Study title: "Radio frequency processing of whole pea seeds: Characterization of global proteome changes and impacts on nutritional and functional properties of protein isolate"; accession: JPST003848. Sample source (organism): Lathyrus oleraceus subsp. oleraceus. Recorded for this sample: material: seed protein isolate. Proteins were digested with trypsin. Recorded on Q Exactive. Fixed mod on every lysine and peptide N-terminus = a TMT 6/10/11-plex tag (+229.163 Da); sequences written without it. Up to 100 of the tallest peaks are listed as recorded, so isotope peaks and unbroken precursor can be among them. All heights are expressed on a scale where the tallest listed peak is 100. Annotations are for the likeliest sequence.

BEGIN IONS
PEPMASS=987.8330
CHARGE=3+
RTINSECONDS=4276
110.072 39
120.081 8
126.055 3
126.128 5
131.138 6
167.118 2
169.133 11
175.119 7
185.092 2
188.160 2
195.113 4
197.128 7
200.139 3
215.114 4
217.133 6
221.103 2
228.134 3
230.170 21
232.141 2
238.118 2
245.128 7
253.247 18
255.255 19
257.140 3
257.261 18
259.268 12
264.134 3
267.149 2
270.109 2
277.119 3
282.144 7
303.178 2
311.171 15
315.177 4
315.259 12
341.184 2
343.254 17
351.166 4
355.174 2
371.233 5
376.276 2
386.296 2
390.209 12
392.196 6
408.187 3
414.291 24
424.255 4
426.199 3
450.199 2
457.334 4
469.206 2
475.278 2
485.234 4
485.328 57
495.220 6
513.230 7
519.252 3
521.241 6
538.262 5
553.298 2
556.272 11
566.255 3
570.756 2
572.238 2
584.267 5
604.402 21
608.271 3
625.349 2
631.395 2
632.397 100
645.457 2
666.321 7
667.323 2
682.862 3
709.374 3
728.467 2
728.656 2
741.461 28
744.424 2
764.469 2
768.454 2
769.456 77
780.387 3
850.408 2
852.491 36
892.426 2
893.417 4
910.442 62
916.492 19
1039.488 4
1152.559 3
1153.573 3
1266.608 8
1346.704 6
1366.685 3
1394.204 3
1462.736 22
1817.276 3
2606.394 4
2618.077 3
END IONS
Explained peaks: 175.119 y1; 232.141 y2; 303.178 y3; 390.209 y4; 519.252 y5; 666.321 y6; 910.442 y8; 1039.488 y9; 1152.559 y10; 1266.608 y11; 1462.736 y13; 343.254 b1; 414.291 b2; 485.328 b3; 632.397 b4; 769.456 b5; 916.492 b6; 215.114 y2-NH3; 892.426 y8-H2O; 893.417 y8-NH3; 852.491 b6-CH4SO; 315.259 a1; 386.296 a2; 457.334 a3; 604.402 a4; 741.461 a5; 167.118 int PP-CO; 169.133 int PV-CO; 185.092 int PS; 195.113 int PP; 197.128 int PV; 200.139 int NL-CO; 217.133 int PF-CO; 228.134 int NL; 245.128 int PF; 264.134 int PPS-H2O; 277.119 int FE; 282.144 int PPS; 311.171 int PVN; 392.196 int PFF; 424.255 int PVNL; 426.199 int PPSSG; 513.230 int PPSSGS; 521.241 int EPFF; 553.298 int PVNLE; 608.271 int PFFES; 110.072 immonium H; 120.081 immonium F; 230.170 whole tag; 126.128 reporter ion; 131.138 reporter ion; 667.323 y6 isotope
Match: IAAFHM(ox)PPSSGSAPVNLEPFFESAGR 99%
Modified residues: oxidation on M6
Precursor mass error: +2.6 ppm
Matched intensity: 78%
Cleavages seen: 17 of 25
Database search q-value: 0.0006
Protein match: p54 protein (p54, O49927)
Measured neutral mass: 2960.477 Da
Order taken from the database: P7-A13, P14-V15, P19-F20